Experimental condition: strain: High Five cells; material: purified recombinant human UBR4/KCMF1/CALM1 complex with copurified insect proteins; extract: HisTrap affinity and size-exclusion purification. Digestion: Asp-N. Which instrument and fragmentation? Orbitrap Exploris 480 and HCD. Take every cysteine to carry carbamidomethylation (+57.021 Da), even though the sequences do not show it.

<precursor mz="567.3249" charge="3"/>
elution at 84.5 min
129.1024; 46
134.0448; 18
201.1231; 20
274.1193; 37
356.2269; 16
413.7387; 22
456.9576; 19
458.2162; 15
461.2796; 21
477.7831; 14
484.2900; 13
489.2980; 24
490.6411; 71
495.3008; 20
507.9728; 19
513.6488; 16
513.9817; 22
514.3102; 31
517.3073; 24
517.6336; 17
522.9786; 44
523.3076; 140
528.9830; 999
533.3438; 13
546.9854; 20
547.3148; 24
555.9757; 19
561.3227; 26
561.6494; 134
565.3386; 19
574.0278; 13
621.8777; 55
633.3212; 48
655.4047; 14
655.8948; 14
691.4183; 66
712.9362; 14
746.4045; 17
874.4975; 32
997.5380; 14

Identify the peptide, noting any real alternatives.
DWRLVRKLLERTD (very high)

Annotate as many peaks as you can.
134.0448 → y1
274.1193 → a2
413.7387 → b6^2+
458.2162 → b3
477.7831 → b7^2+
528.9830 → y12^3+
561.3227 → prec-H2O^3+
561.6494 → prec-NH3^3+
565.3386 → y9^2+
621.8777 → y10^2+
633.3212 → y5
691.4183 → y11-NH3^2+
746.4045 → y6
874.4975 → y7